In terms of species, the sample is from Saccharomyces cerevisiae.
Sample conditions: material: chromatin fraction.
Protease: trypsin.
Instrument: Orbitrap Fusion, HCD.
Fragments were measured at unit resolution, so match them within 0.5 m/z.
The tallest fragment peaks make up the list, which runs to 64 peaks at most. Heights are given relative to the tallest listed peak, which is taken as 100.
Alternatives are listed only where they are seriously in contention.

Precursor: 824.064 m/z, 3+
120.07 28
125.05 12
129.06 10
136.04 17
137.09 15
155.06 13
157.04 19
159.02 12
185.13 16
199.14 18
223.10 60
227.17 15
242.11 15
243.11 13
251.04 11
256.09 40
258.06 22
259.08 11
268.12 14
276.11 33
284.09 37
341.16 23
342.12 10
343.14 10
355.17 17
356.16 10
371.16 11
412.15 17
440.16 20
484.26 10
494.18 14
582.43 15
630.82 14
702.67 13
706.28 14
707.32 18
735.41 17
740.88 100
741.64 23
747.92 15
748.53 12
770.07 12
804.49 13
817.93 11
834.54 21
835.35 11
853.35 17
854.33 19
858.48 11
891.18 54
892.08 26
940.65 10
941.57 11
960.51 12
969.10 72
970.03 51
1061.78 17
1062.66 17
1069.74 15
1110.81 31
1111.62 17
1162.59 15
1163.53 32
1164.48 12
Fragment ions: y1+ +K(+8) at 155.06 | y2+ +L at 268.12 | y13++ at 770.07 | y14++ +E at 834.54 | y15++ +I at 891.18 | y16++ +V at 940.65 | y17++ +G at 969.10 | y19++ +PW at 1110.81 | y19+++ at 740.88 | b2+ +SY at 251.04 | b11++ at 630.82 | a2+ at 223.10 | immonium F at 120.07 | immonium Y at 136.04 | immonium W at 159.02
Proposed sequence: SYPWGVIEVDNDNHSDFNLLK(+8)
Chance of being right: 90%
Mods: a heavy SILAC label on K21 | Calculated mass: 2469.1692 Da | Intensity explained: 35% | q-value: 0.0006 | Source protein: Cell division control protein 3 (CDC3, P32457) | Position in protein: 361-381 | Taxon: Saccharomyces cerevisiae | Order not fixed by the main ion series: S1-Y2, P3-W4, V9-N11, D12-L19